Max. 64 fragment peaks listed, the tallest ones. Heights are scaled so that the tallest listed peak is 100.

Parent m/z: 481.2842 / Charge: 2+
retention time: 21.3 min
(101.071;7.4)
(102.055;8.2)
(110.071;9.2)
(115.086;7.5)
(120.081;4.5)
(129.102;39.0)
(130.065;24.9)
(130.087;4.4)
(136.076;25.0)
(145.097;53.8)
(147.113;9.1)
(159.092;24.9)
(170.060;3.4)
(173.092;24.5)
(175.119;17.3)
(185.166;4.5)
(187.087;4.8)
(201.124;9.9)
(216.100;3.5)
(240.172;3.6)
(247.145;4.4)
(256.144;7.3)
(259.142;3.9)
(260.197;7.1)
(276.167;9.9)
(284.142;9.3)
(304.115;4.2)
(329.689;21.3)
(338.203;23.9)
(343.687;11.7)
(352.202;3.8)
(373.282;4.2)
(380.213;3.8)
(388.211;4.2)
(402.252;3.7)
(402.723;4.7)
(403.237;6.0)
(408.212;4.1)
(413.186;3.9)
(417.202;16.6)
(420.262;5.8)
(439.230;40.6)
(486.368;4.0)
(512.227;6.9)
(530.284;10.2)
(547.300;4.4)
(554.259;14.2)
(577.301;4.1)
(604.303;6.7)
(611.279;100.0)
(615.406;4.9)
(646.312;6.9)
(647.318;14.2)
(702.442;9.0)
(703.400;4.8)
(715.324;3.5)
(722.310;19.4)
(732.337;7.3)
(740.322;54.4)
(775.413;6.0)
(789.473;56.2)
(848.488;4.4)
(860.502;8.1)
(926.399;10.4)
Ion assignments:
147.113: y1 +K
260.197: y2 +I
373.282: y3 +I
486.368: y4 +L
615.406: y5 +E
702.442: y6 +S
789.473: y7 +S
860.502: y8 +A
173.092: b2 +TA
129.102: y1-H2O
130.087: y1-NH3
145.097: a2
304.115: SSE internal
102.055: imm(E)
Best match: TASSELIIK (confident, 99%)
Modifications: none
Formula: C42H76N10O15
Calculated mass: 960.5492 Da
Mass error: +4.9 ppm
Matched intensity: 28%
Bond coverage: 8 of 8
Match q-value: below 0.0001
Precursor neutral mass: 960.554 Da
Residues the ladder does not order: none
Probably mixed in: KKYPWEGDYTR [z=3] - y1 175.119, y2 276.167, b3 420.262, y3 439.230, y4 554.259, y5 611.279, y6 740.322, y7 926.399

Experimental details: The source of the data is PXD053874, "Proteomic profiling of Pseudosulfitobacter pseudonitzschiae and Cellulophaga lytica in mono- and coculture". Species in the dataset: Cellulophaga lytica and Pseudosulfitobacter pseudonitzschiae. Experimental condition: material: cells from agar colonies; medium: RMAR agar (1.2% agar). Proteolysis: trypsin. Spectra were recorded on Orbitrap Exploris 480 using HCD fragmentation.